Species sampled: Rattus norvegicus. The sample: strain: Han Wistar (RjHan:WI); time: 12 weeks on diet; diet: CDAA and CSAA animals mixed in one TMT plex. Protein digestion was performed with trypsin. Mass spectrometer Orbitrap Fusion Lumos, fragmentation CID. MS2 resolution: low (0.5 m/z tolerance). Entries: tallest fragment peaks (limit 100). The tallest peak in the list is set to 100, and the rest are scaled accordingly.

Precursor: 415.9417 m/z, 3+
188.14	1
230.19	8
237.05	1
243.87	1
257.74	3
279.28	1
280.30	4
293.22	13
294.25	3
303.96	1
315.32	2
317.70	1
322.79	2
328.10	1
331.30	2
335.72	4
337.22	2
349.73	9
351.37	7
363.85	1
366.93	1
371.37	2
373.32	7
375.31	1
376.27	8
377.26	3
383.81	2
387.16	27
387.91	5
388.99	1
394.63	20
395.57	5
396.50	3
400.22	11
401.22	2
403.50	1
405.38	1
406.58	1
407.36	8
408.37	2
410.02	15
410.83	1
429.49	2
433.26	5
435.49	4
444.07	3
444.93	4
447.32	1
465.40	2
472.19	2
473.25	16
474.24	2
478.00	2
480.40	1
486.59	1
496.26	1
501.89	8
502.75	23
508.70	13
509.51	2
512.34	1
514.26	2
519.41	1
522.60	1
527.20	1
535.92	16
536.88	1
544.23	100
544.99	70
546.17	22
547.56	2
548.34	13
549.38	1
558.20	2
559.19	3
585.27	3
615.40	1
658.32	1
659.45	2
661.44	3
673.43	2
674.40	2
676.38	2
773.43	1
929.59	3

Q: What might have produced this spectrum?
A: [+229.1629]-RSARLGK[+229.1629]
Match confidence: high

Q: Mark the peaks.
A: y1 376.27, y2 433.26, y5 2+ 387.16, b2 473.25, b3 544.23, b5 2+ 407.36, precursor-H2O 3+ 410.02, y1 13C 377.26, b2 13C 474.24

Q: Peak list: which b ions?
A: b2, b3 and b5.